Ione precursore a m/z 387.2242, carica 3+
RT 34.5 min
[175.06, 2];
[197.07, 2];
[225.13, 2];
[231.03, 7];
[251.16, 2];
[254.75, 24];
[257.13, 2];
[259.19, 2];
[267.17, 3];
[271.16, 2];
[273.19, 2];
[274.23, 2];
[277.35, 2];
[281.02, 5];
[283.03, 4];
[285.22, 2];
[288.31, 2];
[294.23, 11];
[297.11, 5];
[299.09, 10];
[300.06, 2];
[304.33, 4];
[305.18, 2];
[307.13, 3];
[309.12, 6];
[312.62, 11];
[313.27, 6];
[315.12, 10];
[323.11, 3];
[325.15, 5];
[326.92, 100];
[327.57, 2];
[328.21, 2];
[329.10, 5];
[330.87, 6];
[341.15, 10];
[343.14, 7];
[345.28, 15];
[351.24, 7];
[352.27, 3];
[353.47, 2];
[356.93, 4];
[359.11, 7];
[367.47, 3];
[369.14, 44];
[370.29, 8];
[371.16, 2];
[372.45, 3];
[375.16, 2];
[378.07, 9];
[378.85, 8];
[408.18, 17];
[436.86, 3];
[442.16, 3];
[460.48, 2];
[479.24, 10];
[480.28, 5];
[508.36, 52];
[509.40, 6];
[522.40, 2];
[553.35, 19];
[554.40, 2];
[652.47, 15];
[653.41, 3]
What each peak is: [(254.75, "y(4)(2+)"), (288.31, "y(2)"), (326.92, "b(6)(2+)"), (345.28, "y(3)"), (408.18, "b(7)(2+)"), (508.36, "y(4)"), (509.40, "y(4) iso1"), (553.35, "b(5)"), (554.40, "b(5) iso1"), (652.47, "b(6)"), (653.41, "b(6) iso1")]
What it could be:
1) ARPDLVYGLR, 0.98
Calculated mass: 1158.6509 Da | Precursor error: -0.1 ppm | Matched intensity: 48% | Bonds covered: 4 of 9 | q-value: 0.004

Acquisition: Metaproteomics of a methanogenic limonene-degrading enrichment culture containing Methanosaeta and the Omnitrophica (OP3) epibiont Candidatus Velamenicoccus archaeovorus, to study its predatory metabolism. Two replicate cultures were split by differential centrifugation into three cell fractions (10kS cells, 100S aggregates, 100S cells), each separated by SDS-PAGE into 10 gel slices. Experimental condition: run type: fraction series; organism: Methanosaeta and Candidatus Velamenicoccus archaeovorus (enrichment culture); material: cells; medium: methanogenic medium with limonene as carbon source; fraction: gel slice 01. The enzyme used for digestion was trypsin. The instrument was LTQ Orbitrap Velos, and the fragmentation method was CID. Fragment m/z values are accurate only to about 0.5.